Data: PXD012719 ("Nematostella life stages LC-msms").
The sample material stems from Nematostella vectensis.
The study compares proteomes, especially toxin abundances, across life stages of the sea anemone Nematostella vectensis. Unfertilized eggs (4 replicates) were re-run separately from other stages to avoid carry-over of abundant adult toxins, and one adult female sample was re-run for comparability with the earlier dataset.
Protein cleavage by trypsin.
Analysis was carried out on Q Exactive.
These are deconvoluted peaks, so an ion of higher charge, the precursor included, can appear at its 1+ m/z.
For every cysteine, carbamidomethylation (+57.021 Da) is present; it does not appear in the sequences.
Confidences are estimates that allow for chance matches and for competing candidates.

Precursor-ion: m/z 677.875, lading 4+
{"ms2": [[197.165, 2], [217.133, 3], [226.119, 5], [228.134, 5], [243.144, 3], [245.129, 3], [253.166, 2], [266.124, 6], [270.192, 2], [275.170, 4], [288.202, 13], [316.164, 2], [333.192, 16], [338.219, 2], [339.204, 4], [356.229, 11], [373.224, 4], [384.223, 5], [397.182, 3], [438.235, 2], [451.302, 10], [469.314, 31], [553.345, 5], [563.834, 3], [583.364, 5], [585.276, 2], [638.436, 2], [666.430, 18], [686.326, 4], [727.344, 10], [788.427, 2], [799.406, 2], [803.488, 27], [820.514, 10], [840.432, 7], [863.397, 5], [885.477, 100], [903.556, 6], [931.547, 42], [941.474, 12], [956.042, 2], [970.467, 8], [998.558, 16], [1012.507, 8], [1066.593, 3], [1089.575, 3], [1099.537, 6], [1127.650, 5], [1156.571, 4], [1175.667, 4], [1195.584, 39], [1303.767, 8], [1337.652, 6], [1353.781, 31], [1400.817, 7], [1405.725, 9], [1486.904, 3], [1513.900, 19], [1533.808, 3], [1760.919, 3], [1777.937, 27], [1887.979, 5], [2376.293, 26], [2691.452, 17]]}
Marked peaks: {"y2 +WK": 333.192, "y4 +HD": 585.276, "y5 +T": 686.326, "y6 +L": 799.406, "y8 +GN": 970.467, "y10 +PQ": 1195.584, "y12 +PI": 1405.725, "y13 +K": 1533.808, "y15 +PF": 1777.937, "b2 +IR": 270.192, "b5 +PSV": 553.345, "b6 +I": 666.430, "b7 +H": 803.488, "b8 +Q": 931.547, "b10 +PF": 1175.667, "b11 +K": 1303.767, "b12 +P": 1400.817, "b13 +I": 1513.900, "b21": 2376.293, "y2-NH3": 316.164, "y15-NH3": 1760.919, "y16-H2O": 1887.979, "b2-NH3": 253.166, "a6": 638.436, "a8": 903.556, "int PF-CO": 217.133, "int QP": 226.119, "int NL": 228.134, "int PF": 245.129, "int HQ": 266.124, "int IPQ": 339.204, "int PFK": 373.224, "int PQGN": 397.182, "int PFKPI": 583.364}
Shortlist: {"IRPSVIHQPFKPIPQGNLTHDWK": 0.99}
PTMs: none; Formula: C126H194N36O31; Monoisotopic mass: 2707.4711 Da; Intensity explained: 49%; Bond coverage: 14 of 22; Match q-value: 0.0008; Protein match: Homogentisate 1,2-dioxygenase (NEMVEDRAFT_v1g239778, A7RPG9); Protein's organism: Nematostella vectensis; Precursor neutral mass: 2707.471 Da